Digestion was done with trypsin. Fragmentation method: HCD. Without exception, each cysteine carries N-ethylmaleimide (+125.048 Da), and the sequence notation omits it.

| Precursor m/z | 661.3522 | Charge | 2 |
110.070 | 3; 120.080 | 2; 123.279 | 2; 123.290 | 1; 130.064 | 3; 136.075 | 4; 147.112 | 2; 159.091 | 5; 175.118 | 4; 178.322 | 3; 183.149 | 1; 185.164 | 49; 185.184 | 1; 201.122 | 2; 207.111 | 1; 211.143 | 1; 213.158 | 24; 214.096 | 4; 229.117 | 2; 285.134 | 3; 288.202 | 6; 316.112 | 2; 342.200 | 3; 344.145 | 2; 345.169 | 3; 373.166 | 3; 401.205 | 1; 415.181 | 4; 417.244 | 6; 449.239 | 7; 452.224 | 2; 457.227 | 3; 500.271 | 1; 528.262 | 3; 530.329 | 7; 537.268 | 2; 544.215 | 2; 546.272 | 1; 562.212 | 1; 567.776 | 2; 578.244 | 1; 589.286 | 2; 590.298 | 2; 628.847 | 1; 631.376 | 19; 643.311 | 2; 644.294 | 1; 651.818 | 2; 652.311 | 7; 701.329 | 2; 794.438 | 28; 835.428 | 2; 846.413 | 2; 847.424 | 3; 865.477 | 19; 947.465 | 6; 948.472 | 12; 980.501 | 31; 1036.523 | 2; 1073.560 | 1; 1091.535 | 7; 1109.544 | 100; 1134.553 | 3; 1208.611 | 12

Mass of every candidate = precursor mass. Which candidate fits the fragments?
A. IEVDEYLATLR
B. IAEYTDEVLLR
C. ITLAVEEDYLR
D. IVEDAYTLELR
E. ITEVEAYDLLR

D, that is, IVEDAYTLELR. Totals of matched b and y ions: 7 for A, 3 for B, 3 for C, 14 for D and 3 for E.

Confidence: 99%
Assignments: 136.08 -> imm. Y; 175.12 -> y1; 185.16 -> a2; 201.12 -> VE-CO internal; 213.16 -> b2; 229.12 -> VE internal; 288.20 -> y2; 316.11 -> EDA internal; 342.20 -> b3; 344.15 -> VED internal; 415.18 -> VEDA internal; 417.24 -> y3; 449.24 -> AYTL internal; 457.23 -> b4; 500.27 -> a5; 528.26 -> b5; 530.33 -> y4; 546.27 -> y9-H2O²⁺; 631.38 -> y5; 794.44 -> y6; 865.48 -> y7; 980.50 -> y8; 1091.54 -> y9-H2O; 1109.54 -> y9; 1208.61 -> y10